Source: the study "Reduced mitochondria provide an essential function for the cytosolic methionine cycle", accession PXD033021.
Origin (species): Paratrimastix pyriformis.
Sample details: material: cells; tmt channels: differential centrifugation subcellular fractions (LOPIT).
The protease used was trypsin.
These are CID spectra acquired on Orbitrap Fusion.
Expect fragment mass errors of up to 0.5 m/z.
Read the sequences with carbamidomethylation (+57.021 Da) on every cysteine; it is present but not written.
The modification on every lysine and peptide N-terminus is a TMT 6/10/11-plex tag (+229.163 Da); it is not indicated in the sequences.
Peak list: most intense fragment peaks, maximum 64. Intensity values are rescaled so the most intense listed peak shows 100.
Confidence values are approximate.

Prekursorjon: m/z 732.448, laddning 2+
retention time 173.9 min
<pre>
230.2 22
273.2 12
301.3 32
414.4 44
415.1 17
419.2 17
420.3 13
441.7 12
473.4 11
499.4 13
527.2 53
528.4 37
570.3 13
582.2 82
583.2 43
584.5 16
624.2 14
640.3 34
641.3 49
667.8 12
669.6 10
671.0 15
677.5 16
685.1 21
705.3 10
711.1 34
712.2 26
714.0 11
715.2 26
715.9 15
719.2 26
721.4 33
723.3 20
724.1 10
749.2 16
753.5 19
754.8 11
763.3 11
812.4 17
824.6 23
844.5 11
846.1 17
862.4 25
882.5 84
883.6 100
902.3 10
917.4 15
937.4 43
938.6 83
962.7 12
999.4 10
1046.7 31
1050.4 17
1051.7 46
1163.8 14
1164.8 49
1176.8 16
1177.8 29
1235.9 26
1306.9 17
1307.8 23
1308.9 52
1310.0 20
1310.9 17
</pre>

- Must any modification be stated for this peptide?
  No reportable modification.

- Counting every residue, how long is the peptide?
  It has 10 residues.

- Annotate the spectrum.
  - 273.2: a(1)
- 301.3: b(1)
- 414.4: b(2)
- 419.2: y(3)
- 499.4: a(3)
- 527.2: b(3)
- 582.2: y(4)
- 640.3: b(4)
- 711.1: y(5)
- 723.3: prec-H2O^2+
- 753.5: b(5)
- 824.6: y(6)
- 882.5: b(6)
- 937.4: y(7)
- 1050.4: y(8)
- 1163.8: y(9)
- 1176.8: b(8)

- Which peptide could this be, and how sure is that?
  1) ALLLLEYMLR (prob. 0.99)